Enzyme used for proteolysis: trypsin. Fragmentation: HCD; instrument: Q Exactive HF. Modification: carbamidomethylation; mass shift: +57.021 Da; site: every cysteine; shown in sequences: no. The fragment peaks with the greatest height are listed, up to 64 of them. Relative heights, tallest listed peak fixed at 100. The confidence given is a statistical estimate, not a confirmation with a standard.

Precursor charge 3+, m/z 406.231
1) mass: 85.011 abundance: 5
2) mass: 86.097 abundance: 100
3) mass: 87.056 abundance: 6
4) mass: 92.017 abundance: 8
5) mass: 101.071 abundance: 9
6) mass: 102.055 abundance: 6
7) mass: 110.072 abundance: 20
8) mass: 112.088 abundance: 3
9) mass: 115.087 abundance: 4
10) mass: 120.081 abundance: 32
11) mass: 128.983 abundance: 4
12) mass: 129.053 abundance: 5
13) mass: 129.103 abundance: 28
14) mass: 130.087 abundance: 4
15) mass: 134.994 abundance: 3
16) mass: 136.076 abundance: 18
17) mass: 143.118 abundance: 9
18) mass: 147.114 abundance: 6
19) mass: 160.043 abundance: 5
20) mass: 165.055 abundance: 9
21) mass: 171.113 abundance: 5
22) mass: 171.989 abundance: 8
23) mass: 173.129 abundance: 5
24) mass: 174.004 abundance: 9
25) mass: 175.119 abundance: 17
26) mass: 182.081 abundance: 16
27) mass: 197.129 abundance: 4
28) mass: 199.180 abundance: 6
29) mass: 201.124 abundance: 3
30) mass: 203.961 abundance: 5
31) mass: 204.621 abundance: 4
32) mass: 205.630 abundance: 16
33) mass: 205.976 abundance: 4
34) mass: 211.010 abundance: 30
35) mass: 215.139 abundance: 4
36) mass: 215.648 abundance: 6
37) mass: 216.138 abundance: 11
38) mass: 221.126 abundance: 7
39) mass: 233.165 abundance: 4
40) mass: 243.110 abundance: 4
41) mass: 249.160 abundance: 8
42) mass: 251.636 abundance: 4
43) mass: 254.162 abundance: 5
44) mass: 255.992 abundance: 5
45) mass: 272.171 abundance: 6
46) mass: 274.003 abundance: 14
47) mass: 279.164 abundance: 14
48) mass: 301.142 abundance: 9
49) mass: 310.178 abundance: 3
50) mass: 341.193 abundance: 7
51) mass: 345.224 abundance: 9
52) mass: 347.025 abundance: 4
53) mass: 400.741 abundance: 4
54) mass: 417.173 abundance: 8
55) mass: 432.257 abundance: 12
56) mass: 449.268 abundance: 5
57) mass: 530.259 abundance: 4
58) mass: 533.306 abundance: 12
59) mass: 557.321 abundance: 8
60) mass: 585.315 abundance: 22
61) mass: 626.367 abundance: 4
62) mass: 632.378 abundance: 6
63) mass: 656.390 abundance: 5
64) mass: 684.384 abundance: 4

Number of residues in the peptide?
A total of 11 residues.

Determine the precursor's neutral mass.
1215.671 Da, where the mass equals 3 times (m/z − 1.00728).

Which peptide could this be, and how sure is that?
#1 PRSPFVTSGLR (0.99)

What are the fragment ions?
y1 175.119
y3 345.224
y4 432.257
y5 533.306
y6 632.378
b2 254.162
b3 341.193
b5 585.315
b6 684.384
a5 557.321
a6 656.390
L/I immonium 86.097
R-17 immonium 112.088
F immonium 120.081